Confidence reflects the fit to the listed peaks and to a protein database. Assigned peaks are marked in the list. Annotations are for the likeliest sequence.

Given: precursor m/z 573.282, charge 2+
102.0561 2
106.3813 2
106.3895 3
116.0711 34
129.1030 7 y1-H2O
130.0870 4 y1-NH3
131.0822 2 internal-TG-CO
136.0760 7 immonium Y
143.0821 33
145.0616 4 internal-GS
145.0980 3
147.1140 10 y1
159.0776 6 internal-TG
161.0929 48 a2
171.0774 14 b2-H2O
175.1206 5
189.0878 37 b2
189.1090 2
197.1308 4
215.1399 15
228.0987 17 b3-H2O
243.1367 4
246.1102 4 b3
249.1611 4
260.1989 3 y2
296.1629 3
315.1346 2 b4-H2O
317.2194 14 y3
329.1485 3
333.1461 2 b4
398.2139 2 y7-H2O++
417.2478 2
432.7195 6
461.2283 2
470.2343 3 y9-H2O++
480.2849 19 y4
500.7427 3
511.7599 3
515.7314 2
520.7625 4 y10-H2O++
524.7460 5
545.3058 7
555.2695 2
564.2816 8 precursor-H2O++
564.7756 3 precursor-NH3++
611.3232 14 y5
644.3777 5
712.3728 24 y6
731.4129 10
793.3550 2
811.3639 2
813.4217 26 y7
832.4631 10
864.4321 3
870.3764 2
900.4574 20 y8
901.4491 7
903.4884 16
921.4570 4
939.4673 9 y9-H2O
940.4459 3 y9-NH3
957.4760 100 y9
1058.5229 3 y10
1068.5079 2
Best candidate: STGSTTMYGLK 99%
Calculated mass: 1144.5434 Da | Matched intensity: 66% | Cleavages seen: 10 of 10 | Residues whose order the peaks leave open: none

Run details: The sample analysed here came from Desulfofundulus sp. TPOSR. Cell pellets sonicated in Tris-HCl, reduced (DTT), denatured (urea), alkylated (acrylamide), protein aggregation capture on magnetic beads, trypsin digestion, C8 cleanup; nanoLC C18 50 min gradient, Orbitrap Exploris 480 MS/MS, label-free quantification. Recorded for this sample: strain: TPOSR (DSM 110707); genome: GCF_011393055.1; material: cells; treatment: lactate (20 mM) as electron donor; time: mid-exponential phase. Digestion of the proteins employed trypsin. Mass spectrometer: Orbitrap Exploris 480. Fragmentation method: HCD.